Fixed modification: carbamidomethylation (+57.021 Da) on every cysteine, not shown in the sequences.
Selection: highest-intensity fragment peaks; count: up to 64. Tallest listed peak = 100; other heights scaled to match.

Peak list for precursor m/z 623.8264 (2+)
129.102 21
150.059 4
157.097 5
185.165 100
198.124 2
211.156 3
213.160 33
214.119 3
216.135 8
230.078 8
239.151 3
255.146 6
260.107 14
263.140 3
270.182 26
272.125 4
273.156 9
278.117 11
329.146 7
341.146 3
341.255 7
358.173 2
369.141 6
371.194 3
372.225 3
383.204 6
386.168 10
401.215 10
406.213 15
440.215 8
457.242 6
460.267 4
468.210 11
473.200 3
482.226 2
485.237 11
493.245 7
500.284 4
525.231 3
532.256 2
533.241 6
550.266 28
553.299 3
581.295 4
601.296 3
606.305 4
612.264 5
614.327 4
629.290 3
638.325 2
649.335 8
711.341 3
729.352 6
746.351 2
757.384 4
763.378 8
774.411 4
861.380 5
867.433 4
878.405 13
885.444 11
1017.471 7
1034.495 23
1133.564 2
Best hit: LVGVDNVGSKQM
Confidence in the match: 0.99
Theoretical neutral mass: 1245.6387 Da
Share of listed intensity explained: 75%
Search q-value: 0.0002
Source protein: Large ribosomal subunit protein uL10 (rplp-0, Q93572)
Taxon: Caenorhabditis elegans
Precursor neutral mass: 1245.638 Da
Termini: one end was not made by the enzyme
Stretches of unproven order: none
Labelled peaks:
- 150.06: y1
- 278.12: y2
- 406.21: y3
- 493.25: y4
- 550.27: y5
- 649.34: y6
- 763.38: y7
- 878.41: y8
- 1034.50: y10
- 1133.56: y11
- 213.16: b2
- 270.18: b3
- 260.11: y2-H2O
- 532.26: y5-H2O
- 533.24: y5-NH3
- 746.35: y7-NH3
- 861.38: y8-NH3
- 1017.47: y10-NH3
- 581.30: b6-NH3
- 185.17: a2
- 129.10: int VG-CO
- 157.10: int VG
- 198.12: int SK-H2O
- 214.12: int NV
- 216.14: int SK
- 230.08: int DN
- 255.15: int GSK-H2O
- 272.13: int GVD
- 273.16: int GSK
- 329.15: int VDN
- 358.17: int NVGS
- 371.19: int VGVD
- 372.23: int VGSK
- 386.17: int GVDN
- 401.22: int GSKQ

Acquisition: Species: Caenorhabditis elegans. Sample conditions: strain: syp-4::ha(ie29); gfp::cosa-1(meIs8); genotype: HA-tagged SYP-4, GFP-tagged COSA-1; material: meiotic nuclei from germline; time: young adult (48 hours after L1); medium: peptone-enriched nematode growth medium with E. coli OP50; treatment: bait: anti-HA antibody (SYP-4::HA); extract: anti-HA immunoprecipitation, in-gel digestion. The protease here was chymotrypsin.